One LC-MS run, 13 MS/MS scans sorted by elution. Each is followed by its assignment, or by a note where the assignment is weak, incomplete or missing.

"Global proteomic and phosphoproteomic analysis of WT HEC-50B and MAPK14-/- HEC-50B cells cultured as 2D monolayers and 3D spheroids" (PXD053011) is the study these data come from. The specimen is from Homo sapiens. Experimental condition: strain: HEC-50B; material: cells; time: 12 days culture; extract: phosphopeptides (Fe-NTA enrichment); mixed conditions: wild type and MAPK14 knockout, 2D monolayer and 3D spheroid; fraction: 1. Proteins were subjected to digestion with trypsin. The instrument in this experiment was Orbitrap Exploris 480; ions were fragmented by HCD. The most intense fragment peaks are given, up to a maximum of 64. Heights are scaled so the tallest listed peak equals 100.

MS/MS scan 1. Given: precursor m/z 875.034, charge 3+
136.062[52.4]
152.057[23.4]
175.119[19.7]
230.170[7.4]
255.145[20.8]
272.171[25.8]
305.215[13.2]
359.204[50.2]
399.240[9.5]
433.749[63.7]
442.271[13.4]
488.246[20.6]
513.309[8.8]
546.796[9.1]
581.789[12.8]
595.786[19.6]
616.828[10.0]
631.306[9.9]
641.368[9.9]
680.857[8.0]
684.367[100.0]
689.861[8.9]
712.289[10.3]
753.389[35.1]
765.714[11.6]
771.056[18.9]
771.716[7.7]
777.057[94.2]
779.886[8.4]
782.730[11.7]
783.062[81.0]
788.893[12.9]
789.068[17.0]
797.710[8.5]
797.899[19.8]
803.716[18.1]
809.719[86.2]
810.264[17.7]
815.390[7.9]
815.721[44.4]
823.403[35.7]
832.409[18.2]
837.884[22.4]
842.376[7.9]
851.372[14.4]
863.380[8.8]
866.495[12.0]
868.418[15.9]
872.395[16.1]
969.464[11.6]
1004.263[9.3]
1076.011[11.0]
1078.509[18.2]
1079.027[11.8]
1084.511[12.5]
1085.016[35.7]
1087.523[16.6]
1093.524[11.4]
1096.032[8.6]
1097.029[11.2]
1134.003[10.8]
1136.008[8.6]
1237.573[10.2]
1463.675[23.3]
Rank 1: [TMTpro]-HAQRS[Phospho]PEAS[Phospho]QTDS[Phospho]PVESPR, likely / [TMTpro]-HAQRS[Phospho]PEASQT[Phospho]DS[Phospho]PVESPR, unlikely
Assigned peaks under the best match: 684.367 [y6], 433.749 [b5-H3PO4++], 359.204 [y3], 753.389 [y7-H3PO4], 272.171 [y2], 837.884 [b12-H3PO4++], 255.145 [y2-NH3], 488.246 [y4], 175.119 [y1], 595.786 [b7++], 868.418 [y8-H3PO4], 851.372 [y7], 442.271 [b1], 305.215 [tag ion], 866.495 [b5-H3PO4], 969.464 [y9-H3PO4], 641.368 [b3], 631.306 [b8++], 399.240 [b4++], 546.796 [b7-H3PO4++], 513.309 [b2], 842.376 [precursor-H3PO4+++]

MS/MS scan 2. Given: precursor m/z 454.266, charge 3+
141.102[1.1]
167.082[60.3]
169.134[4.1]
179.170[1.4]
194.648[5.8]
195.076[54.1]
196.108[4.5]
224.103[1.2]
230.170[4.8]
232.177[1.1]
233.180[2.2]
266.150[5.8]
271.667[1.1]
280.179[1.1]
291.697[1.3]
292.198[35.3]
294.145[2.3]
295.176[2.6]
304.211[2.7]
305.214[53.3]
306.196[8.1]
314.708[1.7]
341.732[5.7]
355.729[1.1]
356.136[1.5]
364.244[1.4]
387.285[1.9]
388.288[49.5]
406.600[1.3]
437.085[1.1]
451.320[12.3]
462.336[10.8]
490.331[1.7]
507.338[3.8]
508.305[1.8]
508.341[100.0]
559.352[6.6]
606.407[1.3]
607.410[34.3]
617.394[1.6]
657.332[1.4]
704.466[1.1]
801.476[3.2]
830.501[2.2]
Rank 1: no peptide assigned

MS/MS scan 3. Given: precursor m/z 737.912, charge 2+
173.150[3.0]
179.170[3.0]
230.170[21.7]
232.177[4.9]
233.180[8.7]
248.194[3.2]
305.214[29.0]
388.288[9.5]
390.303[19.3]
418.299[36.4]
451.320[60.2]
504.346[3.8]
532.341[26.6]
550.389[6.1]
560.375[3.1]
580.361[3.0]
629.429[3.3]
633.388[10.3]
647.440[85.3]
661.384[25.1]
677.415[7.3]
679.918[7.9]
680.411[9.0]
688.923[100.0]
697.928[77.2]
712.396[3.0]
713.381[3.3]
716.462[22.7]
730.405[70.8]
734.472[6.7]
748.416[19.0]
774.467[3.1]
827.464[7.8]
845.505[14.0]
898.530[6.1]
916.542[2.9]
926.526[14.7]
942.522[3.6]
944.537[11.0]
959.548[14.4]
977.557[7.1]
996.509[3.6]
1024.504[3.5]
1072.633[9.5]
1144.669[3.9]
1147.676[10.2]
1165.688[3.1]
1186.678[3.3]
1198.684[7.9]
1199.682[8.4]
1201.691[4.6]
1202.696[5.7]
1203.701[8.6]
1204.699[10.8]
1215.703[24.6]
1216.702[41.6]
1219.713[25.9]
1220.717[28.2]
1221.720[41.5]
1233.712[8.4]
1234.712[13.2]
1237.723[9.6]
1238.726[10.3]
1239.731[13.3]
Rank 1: [TMTpro]-LNES[Phospho]PVK[TMTpro], confident
Assigned peaks: 688.923 [precursor-H3PO4++], 647.440 [y3], 730.405 [b4-H3PO4], 451.320 [y1], 418.299 [b1], 305.214 [tag ion], 532.341 [b2], 661.384 [b3], 716.462 [y4-H3PO4], 390.303 [a1], 926.526 [b6-H3PO4], 959.548 [y6-H3PO4], 845.505 [y5-H3PO4], 633.388 [a3], 827.464 [b5-H3PO4], 550.389 [y2], 504.346 [a2], 996.509 [a6], 1024.504 [b6], 629.429 [y3-H2O]

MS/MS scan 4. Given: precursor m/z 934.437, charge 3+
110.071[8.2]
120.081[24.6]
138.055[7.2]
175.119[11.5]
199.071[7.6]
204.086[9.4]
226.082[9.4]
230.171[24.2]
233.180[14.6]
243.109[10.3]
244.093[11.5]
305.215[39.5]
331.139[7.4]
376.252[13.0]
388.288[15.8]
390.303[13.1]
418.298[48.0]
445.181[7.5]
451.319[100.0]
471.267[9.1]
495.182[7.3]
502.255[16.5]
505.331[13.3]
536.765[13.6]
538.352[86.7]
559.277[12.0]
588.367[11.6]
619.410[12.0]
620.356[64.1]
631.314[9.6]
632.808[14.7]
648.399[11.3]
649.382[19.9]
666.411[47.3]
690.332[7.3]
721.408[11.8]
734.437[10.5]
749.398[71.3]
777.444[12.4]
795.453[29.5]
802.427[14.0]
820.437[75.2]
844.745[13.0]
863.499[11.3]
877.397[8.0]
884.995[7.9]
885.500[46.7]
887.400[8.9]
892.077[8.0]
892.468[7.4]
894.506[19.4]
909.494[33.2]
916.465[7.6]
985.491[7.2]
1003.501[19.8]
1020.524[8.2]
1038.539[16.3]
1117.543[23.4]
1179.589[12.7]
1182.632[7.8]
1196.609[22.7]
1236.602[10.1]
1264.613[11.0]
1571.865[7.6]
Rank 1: [TMTpro]-ISDEANS[Phospho]NFNQGTENEQSK[TMTpro] selected as M+1, probable
Assigned peaks: 451.319 [y1], 538.352 [y2], 820.437 [b5], 749.398 [b4], 620.356 [b3], 418.298 [b1], 666.411 [y3], 305.215 [tag ion], 909.494 [y5], 795.453 [y4], 120.081 [F immonium], 1117.543 [b8-H3PO4], 1196.609 [y8], 649.382 [y3-NH3], 1003.501 [b7-H3PO4], 1038.539 [y6], 802.427 [b5-H2O], 505.331 [b2], 390.303 [a1], 1179.589 [y8-NH3], 777.444 [y4-H2O], 721.408 [a4], 244.093 [EN internal], 648.399 [y3-H2O], 1264.613 [b9-H3PO4], 243.109 [NQ internal], 226.082 [EN-H2O internal], 1020.524 [y6-H2O], 916.465 [b6-H2O], 892.468 [y5-NH3]

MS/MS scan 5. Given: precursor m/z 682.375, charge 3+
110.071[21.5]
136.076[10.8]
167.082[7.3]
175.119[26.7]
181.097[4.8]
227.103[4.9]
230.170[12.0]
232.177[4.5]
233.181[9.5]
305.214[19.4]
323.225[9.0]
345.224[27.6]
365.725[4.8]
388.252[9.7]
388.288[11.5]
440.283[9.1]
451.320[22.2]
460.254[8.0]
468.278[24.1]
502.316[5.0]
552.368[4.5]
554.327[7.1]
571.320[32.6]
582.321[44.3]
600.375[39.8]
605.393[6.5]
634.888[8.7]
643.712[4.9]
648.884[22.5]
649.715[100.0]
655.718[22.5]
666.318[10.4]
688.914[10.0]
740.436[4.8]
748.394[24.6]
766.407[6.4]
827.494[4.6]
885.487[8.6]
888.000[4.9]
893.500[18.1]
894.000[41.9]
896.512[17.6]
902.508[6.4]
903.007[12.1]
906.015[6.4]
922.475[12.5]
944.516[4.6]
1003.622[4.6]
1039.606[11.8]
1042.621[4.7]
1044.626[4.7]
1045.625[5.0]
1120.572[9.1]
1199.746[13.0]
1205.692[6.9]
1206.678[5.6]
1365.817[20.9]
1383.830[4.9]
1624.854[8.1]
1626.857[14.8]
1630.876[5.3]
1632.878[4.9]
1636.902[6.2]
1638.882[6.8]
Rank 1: [TMTpro]-YNPS[Phospho]PVK[TMTpro]PEGLR, confident
Assigned peaks: 649.715 [precursor-H3PO4+++], 582.321 [b2], 600.375 [y8++], 571.320 [y5], 345.224 [y3], 175.119 [y1], 748.394 [b4-H3PO4], 468.278 [b1], 1365.817 [y10-H3PO4], 305.214 [tag ion], 1199.746 [y8], 136.076 [Y immonium], 688.914 [b7-H3PO4++], 440.283 [a1], 634.888 [y9-H3PO4++], 554.327 [a2], 502.316 [y6++], 227.103 [PE internal], 740.436 [y11-H3PO4++], 1003.622 [y6], 944.516 [b6-H3PO4]

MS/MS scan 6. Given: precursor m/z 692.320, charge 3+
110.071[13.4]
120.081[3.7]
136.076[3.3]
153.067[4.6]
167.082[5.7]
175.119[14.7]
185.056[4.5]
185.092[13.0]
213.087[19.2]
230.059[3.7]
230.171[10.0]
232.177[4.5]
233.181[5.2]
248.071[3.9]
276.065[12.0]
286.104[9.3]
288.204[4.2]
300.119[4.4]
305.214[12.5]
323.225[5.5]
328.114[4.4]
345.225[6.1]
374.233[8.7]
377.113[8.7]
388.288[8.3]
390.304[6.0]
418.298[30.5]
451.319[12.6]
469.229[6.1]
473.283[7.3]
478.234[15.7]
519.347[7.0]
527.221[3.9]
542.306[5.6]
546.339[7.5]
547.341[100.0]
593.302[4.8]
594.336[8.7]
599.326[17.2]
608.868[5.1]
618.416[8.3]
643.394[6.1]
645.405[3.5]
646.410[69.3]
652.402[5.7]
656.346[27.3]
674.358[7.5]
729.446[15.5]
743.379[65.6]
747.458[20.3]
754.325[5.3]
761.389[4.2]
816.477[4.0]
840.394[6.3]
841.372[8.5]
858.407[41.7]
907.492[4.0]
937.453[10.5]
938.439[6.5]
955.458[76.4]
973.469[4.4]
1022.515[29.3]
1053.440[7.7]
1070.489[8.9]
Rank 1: [TMTpro]-LEVTC[Carbamidomethyl]DPDSGGS[Phospho]QGLR, confident
Assigned peaks: 547.341 [b2], 955.458 [y10-H3PO4], 646.410 [b3], 743.379 [y8-H3PO4], 858.407 [y9-H3PO4], 418.298 [b1], 1022.515 [b6], 656.346 [y7-H3PO4], 747.458 [b4], 213.087 [DP internal], 599.326 [y6-H3PO4], 478.234 [y10-H3PO4++], 729.446 [b4-H2O], 175.119 [y1], 185.092 [DP-CO internal], 305.214 [tag ion], 276.065 [C[Carbamidomethyl]D internal], 1070.489 [y11-H3PO4], 377.113 [TC[Carbamidomethyl]D internal], 618.416 [a3], 1053.440 [y10], 473.283 [y4], 519.347 [a2], 345.225 [y3], 390.304 [a1], 542.306 [y5-H3PO4], 754.325 [y7], 300.119 [PDS internal], 328.114 [DPD internal], 288.204 [y2], 907.492 [b5], 527.221 [y10++], 248.071 [C[Carbamidomethyl]D-CO internal]

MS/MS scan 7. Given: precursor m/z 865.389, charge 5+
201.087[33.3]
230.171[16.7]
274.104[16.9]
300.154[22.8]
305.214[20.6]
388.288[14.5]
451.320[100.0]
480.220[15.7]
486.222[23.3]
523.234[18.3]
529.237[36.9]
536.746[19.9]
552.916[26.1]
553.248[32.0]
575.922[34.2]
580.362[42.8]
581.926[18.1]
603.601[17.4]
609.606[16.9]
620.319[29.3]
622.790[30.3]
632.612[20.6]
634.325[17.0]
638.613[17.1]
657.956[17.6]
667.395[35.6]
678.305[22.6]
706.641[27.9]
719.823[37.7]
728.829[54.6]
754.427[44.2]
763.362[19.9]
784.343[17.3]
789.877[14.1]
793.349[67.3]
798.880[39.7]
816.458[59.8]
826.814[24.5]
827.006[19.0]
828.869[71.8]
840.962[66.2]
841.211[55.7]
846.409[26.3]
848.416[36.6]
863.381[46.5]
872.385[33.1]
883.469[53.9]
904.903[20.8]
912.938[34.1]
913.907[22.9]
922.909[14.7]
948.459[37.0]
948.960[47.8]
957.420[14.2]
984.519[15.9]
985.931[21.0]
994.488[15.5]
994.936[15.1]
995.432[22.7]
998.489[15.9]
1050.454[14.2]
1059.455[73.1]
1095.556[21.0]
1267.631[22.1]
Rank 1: [TMTpro]-AEDGHEEAMETEASTSGEVAEVAEEAM[Oxidation]ETESSEK[TMTpro]V, unlikely / [TMTpro]-AEDGHEEAM[Oxidation]ETEASTSGEVAEVAEEAMETESSEK[TMTpro]V, unlikely
Assigned peaks under the best match: 620.319 [b3], 305.214 [tag ion], 536.746 [b7++], 994.488 [y15++]

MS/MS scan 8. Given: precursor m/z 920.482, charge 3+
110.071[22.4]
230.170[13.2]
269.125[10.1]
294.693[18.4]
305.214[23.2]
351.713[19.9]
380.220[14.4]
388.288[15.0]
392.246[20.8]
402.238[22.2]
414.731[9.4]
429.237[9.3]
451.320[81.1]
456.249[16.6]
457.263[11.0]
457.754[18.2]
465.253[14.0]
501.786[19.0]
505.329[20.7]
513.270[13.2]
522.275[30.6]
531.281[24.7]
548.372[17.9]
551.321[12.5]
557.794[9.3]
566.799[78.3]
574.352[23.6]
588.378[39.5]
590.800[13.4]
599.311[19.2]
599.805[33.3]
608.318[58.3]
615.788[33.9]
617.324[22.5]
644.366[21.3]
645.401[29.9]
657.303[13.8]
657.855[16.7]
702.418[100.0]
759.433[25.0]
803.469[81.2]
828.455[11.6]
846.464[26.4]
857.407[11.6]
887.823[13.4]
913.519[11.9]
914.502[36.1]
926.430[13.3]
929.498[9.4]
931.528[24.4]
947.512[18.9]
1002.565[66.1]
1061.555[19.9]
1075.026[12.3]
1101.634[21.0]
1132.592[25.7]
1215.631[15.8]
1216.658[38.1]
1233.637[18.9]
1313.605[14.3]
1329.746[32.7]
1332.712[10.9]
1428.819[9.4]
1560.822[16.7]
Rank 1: [TMTpro]-SLS[Phospho]QGSTNATVLDVAQTGGHK[TMTpro], confident
Assigned peaks: 702.418 [y4], 803.469 [y5], 451.320 [y1], 1002.565 [y7], 588.378 [y2], 1216.658 [y9], 914.502 [y6-NH3], 1329.746 [y10], 645.401 [y3], 846.464 [b6-H3PO4], 1132.592 [b9-H3PO4], 759.433 [b5-H3PO4], 931.528 [y6], 574.352 [b3-H3PO4], 305.214 [tag ion], 110.071 [H immonium], 402.238 [y5++], 1101.634 [y8], 392.246 [b1], 505.329 [b2], 351.713 [y4++], 1061.555 [b8-H3PO4], 501.786 [y7++], 947.512 [b7-H3PO4], 1233.637 [b10-H3PO4], 294.693 [y2++], 457.754 [y6-NH3++], 1560.822 [b13-H3PO4], 1313.605 [b10-H2O], 887.823 [precursor-H3PO4+++], 926.430 [b6-H2O], 551.321 [y8++], 913.519 [y6-H2O], 857.407 [b5], 457.263 [y6-H2O++], 1332.712 [b11-H3PO4], 1428.819 [y11], 429.237 [TVLD internal]

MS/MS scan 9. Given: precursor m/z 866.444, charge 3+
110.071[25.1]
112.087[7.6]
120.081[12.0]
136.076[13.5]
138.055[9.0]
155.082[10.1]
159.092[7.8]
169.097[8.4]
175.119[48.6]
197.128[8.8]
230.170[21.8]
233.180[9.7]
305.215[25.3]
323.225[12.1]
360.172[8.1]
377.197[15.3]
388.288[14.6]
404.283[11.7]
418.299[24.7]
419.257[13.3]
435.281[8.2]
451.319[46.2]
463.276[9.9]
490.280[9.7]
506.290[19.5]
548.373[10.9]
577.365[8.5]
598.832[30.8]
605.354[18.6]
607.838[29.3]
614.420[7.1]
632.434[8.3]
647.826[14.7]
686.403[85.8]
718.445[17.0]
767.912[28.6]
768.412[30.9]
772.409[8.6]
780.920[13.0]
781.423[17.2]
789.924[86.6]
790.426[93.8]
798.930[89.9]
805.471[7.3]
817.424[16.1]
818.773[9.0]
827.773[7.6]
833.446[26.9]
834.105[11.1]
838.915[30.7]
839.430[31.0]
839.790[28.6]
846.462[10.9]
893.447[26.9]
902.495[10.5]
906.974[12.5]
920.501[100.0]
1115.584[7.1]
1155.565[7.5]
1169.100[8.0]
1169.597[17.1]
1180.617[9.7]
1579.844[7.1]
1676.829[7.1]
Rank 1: [TMTpro]-NSVLSDPGLDSPRTS[Phospho]PVIMAR selected as M+1, likely / [TMTpro]-NSVLSDPGLDS[Phospho]PRTSPVIMAR selected as M+1, unlikely
Assigned peaks under the best match: 920.501 [b6], 790.426 [y15-H3PO4++ isotope], 789.924 [y15-H3PO4++], 686.403 [y6], 175.119 [y1], 598.832 [y11-H3PO4++], 838.915 [y15++], 833.446 [precursor-H3PO4+++], 305.215 [tag ion], 506.290 [b2], 605.354 [b3], 718.445 [b4], 377.197 [y3], 647.826 [y11++], 419.257 [b1], 906.974 [b15-H3PO4++], 902.495 [b6-H2O], 155.082 [PG internal], 490.280 [y4], 197.128 [PV internal], 577.365 [a3], 360.172 [y3-NH3], 112.087 [R-NH3 immonium], 805.471 [b5], 1676.829 [y15]

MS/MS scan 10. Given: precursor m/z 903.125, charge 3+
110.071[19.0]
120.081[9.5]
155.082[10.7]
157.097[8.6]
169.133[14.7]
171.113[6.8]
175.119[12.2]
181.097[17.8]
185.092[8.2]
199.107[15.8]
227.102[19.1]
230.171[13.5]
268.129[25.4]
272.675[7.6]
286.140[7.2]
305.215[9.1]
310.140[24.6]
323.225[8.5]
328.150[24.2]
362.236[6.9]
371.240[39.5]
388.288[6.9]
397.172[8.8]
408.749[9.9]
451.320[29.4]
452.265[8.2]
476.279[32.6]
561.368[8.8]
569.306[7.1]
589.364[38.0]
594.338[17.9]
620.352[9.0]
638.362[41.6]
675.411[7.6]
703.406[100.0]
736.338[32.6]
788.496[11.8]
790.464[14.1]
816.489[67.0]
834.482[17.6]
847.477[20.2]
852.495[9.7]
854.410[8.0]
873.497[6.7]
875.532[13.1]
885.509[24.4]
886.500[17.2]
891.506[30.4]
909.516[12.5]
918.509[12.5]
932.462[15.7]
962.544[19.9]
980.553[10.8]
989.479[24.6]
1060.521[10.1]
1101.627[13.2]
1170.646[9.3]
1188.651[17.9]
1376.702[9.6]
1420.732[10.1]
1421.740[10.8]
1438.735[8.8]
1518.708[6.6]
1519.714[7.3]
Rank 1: [TMTpro]-GNLNLSPTSPETMAGPVPTS[Phospho]PVR selected as M+1, probable
Assigned peaks: 703.406 [b4], 816.489 [b5], 638.362 [y6-H3PO4], 371.240 [y3], 589.364 [b3], 476.279 [b2], 736.338 [y6], 891.506 [y9-H3PO4], 268.129 [SPT-H2O internal], 989.479 [y9], 310.140 [PET-H2O internal], 885.509 [b6-H2O], 328.150 [PET internal], 962.544 [y10-H3PO4], 227.102 [PE internal], 1188.651 [b9], 181.097 [PT-H2O internal], 834.482 [y8-H3PO4], 886.500 [b6-NH3], 199.107 [PT internal], 932.462 [y8], 1101.627 [b8], 175.119 [y1], 788.496 [a5], 1421.740 [y14-H3PO4 isotope], 155.082 [GP internal], 1420.732 [y14-H3PO4], 1060.521 [y10], 1170.646 [b9-H2O], 305.215 [tag ion], 561.368 [a3], 157.097 [SP-CO internal], 185.092 [SP internal], 675.411 [a4], 1519.714 [y14 isotope], 286.140 [SPT internal], 362.236 [b1], 171.113 [PT-CO internal], 1518.708 [y14]

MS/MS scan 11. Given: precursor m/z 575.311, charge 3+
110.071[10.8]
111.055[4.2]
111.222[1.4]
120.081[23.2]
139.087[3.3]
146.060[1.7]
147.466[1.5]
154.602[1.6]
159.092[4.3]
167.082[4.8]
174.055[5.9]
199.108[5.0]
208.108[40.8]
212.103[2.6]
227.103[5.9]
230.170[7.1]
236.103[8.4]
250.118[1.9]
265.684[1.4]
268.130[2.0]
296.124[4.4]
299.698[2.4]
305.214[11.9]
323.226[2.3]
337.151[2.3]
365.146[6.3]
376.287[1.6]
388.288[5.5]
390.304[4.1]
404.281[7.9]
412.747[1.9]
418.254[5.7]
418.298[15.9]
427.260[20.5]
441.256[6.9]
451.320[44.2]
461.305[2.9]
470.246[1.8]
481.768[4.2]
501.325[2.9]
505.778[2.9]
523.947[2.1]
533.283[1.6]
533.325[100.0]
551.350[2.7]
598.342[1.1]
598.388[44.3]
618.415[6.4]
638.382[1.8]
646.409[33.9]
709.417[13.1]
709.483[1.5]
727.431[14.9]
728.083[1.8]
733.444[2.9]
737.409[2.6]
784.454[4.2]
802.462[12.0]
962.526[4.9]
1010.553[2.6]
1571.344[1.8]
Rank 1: [TMTpro]-IDISS[Phospho]PEFK[TMTpro], confident
Assigned peaks: 533.325 [b2], 598.388 [y2], 451.320 [y1], 646.409 [b3], 120.081 [F immonium], 418.298 [b1], 727.431 [y3], 709.417 [y3-H2O], 802.462 [b5-H3PO4], 305.214 [tag ion], 618.415 [a3], 227.103 [PE internal], 199.108 [PE-CO internal], 390.304 [a1], 733.444 [b4], 299.698 [y2++], 412.747 [y4++]

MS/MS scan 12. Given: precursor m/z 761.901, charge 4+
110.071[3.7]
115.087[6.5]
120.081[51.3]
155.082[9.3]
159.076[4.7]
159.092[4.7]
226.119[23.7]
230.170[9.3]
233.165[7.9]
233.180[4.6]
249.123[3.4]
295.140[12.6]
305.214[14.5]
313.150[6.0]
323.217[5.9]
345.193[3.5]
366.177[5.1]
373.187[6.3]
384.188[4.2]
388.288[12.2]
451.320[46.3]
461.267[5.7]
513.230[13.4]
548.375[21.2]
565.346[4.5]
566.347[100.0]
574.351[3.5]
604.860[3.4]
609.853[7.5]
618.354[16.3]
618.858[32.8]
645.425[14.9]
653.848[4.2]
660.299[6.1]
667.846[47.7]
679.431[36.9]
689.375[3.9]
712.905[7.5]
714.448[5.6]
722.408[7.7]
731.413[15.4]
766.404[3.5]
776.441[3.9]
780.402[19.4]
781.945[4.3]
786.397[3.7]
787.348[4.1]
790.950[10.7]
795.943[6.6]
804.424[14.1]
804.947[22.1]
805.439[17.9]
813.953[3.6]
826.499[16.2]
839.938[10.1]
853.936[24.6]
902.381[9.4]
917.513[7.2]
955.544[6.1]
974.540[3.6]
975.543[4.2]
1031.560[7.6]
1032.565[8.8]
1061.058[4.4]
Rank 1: [TMTpro]-S[Phospho]SLDDK[TMTpro]PQFPGASAEFIDK[TMTpro], possible / [TMTpro]-SS[Phospho]LDDK[TMTpro]PQFPGASAEFIDK[TMTpro], possible
Assigned peaks under the best match: 566.347 [y2], 120.081 [F immonium], 667.846 [b6++], 451.320 [y1], 679.431 [y3], 618.858 [b6-H3PO4++], 853.936 [b9++], 226.119 [PQ internal], 804.947 [b9-H3PO4++], 780.402 [b8++], 826.499 [y4], 731.413 [b8-H3PO4++], 305.214 [tag ion], 513.230 [PGASAE internal], 902.381 [b5], 155.082 [PG internal], 373.187 [PQF internal], 955.544 [y5], 313.150 [PGAS internal], 461.267 [b2-H3PO4], 159.076 [AS internal], 1061.058 [b15-H3PO4++], 384.188 [PGASA internal], 689.375 [b4-H3PO4], 574.351 [b3-H3PO4]

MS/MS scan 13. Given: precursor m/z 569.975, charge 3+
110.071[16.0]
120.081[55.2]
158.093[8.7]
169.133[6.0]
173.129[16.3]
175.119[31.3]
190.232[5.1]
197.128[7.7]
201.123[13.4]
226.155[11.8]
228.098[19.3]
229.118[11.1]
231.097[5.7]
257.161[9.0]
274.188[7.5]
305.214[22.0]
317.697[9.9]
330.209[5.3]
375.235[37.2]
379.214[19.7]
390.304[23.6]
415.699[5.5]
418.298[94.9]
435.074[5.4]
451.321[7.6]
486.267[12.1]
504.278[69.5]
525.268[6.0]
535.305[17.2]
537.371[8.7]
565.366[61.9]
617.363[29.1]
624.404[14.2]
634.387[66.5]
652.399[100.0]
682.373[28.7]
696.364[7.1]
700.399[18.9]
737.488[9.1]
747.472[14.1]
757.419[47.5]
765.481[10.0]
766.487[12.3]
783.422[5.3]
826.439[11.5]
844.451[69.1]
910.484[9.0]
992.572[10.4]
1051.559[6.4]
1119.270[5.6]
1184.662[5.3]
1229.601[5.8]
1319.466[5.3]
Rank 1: [TMTpro]-IFSLSGT[Phospho]LETVR selected as M+1, confident
Assigned peaks: 652.399 [b3], 418.298 [b1], 504.278 [y4], 844.451 [y8-H3PO4], 634.387 [b3-H2O], 565.366 [b2], 120.081 [F immonium], 757.419 [y7-H3PO4], 375.235 [y3], 175.119 [y1], 617.363 [y5], 390.304 [a1], 305.214 [tag ion], 379.214 [y7-H3PO4++], 700.399 [y6-H3PO4], 173.129 [SL-CO internal], 624.404 [a3], 747.472 [b4-H2O], 201.123 [SL internal], 766.487 [b4 isotope], 486.267 [y4-H2O], 992.572 [b7-H3PO4], 765.481 [b4], 737.488 [a4], 257.161 [y2-NH3], 158.093 [y1-NH3], 537.371 [a2], 274.188 [y2], 231.097 [ET internal]